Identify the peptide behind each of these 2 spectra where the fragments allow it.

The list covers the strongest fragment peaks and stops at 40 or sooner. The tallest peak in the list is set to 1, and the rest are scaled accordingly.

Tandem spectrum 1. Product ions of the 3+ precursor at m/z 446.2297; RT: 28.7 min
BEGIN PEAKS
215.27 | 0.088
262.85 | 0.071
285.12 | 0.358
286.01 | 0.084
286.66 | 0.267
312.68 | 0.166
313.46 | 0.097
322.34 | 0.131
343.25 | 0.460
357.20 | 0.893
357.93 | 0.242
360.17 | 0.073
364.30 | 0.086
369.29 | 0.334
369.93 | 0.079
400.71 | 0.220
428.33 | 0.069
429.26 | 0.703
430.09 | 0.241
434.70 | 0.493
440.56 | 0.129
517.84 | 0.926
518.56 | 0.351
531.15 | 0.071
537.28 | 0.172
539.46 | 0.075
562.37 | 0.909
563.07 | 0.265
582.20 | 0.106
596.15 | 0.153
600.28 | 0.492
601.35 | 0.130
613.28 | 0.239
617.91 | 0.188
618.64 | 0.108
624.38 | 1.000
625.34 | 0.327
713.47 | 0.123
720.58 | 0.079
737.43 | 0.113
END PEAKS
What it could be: {"FHPSMLSNYLK": "99%"}
What each peak is: 537.28 y4, 624.38 y5, 312.68 y5(2+), 737.43 y6, 369.29 y6(2+), 434.70 y7(2+), 285.12 b2, 600.28 b5, 713.47 b6, 357.20 b6(2+), 400.71 b7(2+), 539.46 b9(2+), 596.15 b10(2+), 360.17 y6-H2O(2+), 440.56 prec-H2O(3+), 601.35 b5 isotope, 625.34 y5 isotope

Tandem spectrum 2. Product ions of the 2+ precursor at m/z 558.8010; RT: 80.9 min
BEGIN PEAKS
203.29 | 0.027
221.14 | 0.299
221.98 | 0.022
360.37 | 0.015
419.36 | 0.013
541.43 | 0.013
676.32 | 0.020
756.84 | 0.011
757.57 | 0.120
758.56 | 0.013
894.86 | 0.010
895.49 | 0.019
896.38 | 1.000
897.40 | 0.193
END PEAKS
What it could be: {"YGDHTLRVR": "40%"}
What each peak is: 896.38 y7, 221.14 b2, 203.29 b2-H2O, 897.40 y7 isotope

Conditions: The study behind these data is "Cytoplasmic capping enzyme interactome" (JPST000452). The material is from Homo sapiens. The study maps the interaction partners of the cytoplasmic capping enzyme in human cells. Two approaches are used: formaldehyde crosslinking with pull-down of tagged capping enzyme versus an EGFP control, and proximity-dependent biotinylation (BioID) with a BirA-capping enzyme fusion versus BirA alone. Experimental condition: treatment: bait BirA-cytoplasmic capping enzyme fusion. Proteolysis was carried out with trypsin. Instrument of acquisition: LTQ Orbitrap Elite. Expect fragment mass errors of up to 0.5 m/z.